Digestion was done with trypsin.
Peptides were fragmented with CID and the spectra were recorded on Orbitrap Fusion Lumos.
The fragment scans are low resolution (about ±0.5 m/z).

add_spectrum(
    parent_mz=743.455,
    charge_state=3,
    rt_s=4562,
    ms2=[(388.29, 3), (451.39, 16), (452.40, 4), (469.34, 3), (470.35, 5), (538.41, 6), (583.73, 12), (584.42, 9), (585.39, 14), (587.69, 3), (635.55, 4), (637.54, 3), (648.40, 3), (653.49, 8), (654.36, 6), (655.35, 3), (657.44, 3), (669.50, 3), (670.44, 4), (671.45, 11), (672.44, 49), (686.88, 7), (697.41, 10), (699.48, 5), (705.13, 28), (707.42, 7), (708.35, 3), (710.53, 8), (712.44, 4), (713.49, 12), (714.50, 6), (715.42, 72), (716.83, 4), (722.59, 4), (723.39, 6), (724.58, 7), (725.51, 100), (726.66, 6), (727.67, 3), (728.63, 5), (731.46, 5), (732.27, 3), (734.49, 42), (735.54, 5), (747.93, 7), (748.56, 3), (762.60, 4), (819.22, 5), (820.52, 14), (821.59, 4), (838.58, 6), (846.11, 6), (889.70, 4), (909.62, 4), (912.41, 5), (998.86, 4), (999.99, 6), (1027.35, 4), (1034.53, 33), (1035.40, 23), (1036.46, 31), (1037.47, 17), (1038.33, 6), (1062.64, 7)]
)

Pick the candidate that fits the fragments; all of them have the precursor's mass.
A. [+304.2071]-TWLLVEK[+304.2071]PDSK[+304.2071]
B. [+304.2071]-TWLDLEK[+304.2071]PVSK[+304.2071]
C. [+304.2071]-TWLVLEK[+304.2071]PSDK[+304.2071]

Answer: B
The number of matched b and y ions is 9 for A, 15 for B and 8 for C.

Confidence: near certain, 99%
Peak annotations:
  451.39 y1
  452.40 y1 isotope
  538.41 y2
  583.73 y5^2+
  637.54 y3
  705.13 y7^2+
  734.49 y4
  735.54 y4 isotope
  762.60 y8^2+
  819.22 y9^2+
  820.52 b4
  821.59 b4 isotope
  846.11 b9^2+
  889.70 b10^2+
  1062.64 b6